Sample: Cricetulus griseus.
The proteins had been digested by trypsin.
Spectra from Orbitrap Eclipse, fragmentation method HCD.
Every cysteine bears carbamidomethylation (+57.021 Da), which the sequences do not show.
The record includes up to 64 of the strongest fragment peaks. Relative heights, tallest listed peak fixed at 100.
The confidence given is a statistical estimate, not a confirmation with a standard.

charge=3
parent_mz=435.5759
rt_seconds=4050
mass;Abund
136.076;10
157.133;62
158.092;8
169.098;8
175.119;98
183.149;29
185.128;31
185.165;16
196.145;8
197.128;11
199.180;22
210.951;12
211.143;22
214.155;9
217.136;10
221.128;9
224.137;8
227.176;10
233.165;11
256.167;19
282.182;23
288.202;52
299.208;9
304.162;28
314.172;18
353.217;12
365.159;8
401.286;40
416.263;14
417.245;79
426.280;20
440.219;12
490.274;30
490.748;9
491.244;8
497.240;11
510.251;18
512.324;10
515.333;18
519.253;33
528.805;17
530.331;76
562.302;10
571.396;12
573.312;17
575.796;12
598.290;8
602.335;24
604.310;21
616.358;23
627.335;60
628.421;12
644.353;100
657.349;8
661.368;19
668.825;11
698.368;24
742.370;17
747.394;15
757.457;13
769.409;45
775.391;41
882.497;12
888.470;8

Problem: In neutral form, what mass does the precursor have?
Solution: Taking the proton mass 1.00728 off the m/z and then multiplying by 3 gives 1303.706 Da.

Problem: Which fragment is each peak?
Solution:
y1	175.12
y2	304.16
y3	417.25
y4	530.33
y5	661.37
y9^2+	528.81
y10^2+	602.34
b5	573.31
b6	644.35
b7	775.39
b8	888.47
y1-NH3	158.09
y4-H2O	512.32
y8-H2O	882.50
a2	221.13
a6	616.36
a7	747.39
int(PA)	169.10
int(LI-CO)	199.18
int(LI)	227.18

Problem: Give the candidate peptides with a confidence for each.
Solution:
1. TFRPAAMLIER (firm)

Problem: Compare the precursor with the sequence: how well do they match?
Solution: Calculated m/z 435.5763 implies an error of -0.9 ppm.

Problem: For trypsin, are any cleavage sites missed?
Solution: Zero missed sites.